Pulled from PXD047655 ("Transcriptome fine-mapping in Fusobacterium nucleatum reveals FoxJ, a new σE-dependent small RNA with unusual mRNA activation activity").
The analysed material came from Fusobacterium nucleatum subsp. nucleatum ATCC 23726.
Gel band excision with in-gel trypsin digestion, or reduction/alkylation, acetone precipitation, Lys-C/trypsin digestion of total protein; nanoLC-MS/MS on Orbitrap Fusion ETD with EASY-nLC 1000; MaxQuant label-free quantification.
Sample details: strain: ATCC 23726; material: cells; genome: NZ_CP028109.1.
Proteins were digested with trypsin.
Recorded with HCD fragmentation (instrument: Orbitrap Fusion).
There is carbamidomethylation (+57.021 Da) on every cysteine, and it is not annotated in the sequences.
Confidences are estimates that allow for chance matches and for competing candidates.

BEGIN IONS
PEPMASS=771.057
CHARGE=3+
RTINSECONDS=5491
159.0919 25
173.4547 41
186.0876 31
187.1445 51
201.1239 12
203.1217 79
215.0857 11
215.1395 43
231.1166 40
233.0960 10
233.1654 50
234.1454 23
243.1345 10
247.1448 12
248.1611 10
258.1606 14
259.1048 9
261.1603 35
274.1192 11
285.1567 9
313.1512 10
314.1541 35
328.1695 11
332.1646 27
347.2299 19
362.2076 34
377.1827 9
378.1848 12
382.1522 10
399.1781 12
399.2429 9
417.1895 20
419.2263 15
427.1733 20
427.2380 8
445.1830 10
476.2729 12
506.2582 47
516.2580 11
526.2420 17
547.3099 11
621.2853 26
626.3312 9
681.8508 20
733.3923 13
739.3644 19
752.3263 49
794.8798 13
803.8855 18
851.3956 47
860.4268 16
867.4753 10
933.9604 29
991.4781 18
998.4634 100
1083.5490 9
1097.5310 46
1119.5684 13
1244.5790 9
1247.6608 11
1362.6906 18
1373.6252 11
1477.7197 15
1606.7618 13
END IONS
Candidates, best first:
1) VMTIFIENDKKEEWAELSK with an M+1 precursor, probability 0.90
Share of listed intensity explained: 30%; Backbone bonds with an ion: 11 of 18; Neutral mass: 2310.149 Da (M+1 peak); Residues the ladder does not order: V1-M2, I4-N8, S18-K19
Assigned peaks: 234.1454 is y2+, 347.2299 is y3+, 476.2729 is y4+, 547.3099 is y5+, 733.3923 is y6+, 991.4781 is y8+, 1119.5684 is y9+, 1247.6608 is y10+, 1362.6906 is y11+, 681.8508 is y11++, 231.1166 is b2+, 332.1646 is b3+, 794.8798 is y13-NH3++, 314.1541 is b3-H2O+, 427.2380 is b4-H2O+, 203.1217 is a2+, 362.2076 is int TIF, 159.0919 is imm W